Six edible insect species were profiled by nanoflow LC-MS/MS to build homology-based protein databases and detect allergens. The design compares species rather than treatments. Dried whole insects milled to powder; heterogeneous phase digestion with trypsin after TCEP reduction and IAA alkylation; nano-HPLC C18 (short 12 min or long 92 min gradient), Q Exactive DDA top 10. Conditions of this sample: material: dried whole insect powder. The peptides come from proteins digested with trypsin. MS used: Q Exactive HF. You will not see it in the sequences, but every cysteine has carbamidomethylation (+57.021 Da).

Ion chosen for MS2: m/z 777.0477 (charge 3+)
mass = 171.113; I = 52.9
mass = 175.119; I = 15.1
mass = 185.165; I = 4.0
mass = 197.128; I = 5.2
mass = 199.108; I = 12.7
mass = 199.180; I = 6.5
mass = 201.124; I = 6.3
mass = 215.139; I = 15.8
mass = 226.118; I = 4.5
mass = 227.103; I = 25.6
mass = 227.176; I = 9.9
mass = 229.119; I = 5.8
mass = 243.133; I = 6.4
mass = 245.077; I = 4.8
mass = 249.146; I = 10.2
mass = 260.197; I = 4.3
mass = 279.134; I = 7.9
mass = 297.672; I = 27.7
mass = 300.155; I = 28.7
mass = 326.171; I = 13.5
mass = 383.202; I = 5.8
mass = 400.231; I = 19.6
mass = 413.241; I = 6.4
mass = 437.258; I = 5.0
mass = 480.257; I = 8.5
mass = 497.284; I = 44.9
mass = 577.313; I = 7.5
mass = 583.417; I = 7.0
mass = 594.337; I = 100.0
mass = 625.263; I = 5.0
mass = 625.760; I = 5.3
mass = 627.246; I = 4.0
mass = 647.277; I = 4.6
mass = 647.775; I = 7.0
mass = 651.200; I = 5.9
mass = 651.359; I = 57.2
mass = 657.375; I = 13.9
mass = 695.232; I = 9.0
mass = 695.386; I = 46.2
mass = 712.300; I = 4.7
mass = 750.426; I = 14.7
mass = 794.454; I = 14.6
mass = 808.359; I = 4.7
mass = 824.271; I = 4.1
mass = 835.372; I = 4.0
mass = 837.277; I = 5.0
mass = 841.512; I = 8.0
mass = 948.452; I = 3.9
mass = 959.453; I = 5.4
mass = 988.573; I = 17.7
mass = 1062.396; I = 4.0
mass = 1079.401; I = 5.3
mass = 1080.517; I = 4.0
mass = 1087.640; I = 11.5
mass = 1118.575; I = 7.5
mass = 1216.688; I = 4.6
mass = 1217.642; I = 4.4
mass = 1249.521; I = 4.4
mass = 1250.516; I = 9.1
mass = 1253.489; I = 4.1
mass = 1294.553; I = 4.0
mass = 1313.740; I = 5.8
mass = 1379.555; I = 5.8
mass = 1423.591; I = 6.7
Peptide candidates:
  AVELWTQYYDELVTPPPQR plus an aluminium ion in place of three protons (+23.958 Da), site not determined | fairly high, 90%
Protein: Vitellogenin B (A0A4Y5R7W2)
Peak identities: 171.113 [b(2)] | 175.119 [y(1)] | 199.108 [int(TP)] | 201.124 [int(VT)] | 215.139 [int(EL-CO)] | 226.118 [int(PQ)] | 229.119 [int(VE)] | 243.133 [int(EL)] | 249.146 [y(4)^2] | 297.672 [y(5)^2] | 300.155 [b(3)] | 383.202 [y(3)-NH3] | 400.231 [y(3)] | 413.241 [b(4)] | 480.257 [y(4)-NH3] | 497.284 [y(4)] | 577.313 [y(5)-NH3] | 594.337 [y(5)] | 695.386 [y(6)] | 794.454 [y(7)]